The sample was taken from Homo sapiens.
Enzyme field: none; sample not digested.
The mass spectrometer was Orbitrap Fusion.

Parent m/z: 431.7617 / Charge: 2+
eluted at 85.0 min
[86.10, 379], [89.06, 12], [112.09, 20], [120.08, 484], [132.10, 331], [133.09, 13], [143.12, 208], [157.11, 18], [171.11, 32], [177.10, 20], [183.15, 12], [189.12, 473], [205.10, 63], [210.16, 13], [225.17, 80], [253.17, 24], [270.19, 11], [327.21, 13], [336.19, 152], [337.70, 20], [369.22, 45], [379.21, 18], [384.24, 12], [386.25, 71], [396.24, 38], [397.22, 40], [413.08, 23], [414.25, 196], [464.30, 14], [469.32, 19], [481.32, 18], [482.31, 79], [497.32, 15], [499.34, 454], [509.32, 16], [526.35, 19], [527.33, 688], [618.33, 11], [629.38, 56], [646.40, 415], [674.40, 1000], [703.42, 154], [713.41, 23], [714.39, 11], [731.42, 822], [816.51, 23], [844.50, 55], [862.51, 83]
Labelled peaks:
674.40 → b6
731.42 → b7
527.33 → b5
120.08 → F immonium
189.12 → y2
499.34 → a5
646.40 → a6
86.10 → L/I immonium
132.10 → y1
414.25 → b4
703.42 → a7
336.19 → y3
862.51 → precursor
386.25 → a4
205.10 → FG internal
397.22 → b4-NH3
396.24 → b4-H2O
171.11 → y2-H2O
253.17 → b2-NH3
713.41 → b7-H2O
337.70 → b6²⁺
112.09 → R-NH3 immonium
177.10 → FG-CO internal
509.32 → b5-H2O
327.21 → b3
270.19 → b2
714.39 → b7-NH3
Top candidate: RLGSIFGL
ID confidence: 99%
Formula: C40H67N11O10
Monoisotopic mass: 861.5072 Da
Explained intensity: 89%
Backbone bonds with an ion: 6 of 7
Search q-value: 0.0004
Source protein: 26S proteasome non-ATPase regulatory subunit 2 (PSMD2, Q13200)
Organism: Homo sapiens
Neutral mass: 861.509 Da
Order not shown by the fragments: R1-L2